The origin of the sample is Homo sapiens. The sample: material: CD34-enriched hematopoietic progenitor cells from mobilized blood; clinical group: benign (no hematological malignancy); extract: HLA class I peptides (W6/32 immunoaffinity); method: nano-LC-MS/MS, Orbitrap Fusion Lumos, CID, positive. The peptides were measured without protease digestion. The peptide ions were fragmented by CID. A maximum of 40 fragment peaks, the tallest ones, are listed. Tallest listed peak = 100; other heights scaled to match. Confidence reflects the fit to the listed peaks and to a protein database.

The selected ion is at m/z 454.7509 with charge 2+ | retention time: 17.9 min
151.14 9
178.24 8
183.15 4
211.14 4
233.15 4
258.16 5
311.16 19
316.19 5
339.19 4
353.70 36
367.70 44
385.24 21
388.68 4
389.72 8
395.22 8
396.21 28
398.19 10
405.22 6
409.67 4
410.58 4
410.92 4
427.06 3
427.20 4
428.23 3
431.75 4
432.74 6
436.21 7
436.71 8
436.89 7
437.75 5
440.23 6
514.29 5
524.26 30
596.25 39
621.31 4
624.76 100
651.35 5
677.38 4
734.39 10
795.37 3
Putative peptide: TRHEPIGV
Estimated confidence: 99%
Formula: C39H65N13O12
Calculated mass: 907.4876 Da
Precursor error: -0.3 ppm
Neutral mass: 907.487 Da
Residues whose order the peaks leave open: T1-R2
Peak annotations:
* 385.24 = y4
* 514.29 = y5
* 651.35 = y6
* 258.16 = b2
* 395.22 = b3
* 524.26 = b4
* 621.31 = b5
* 311.16 = b5++
* 734.39 = b6
* 367.70 = b6++
* 396.21 = b7++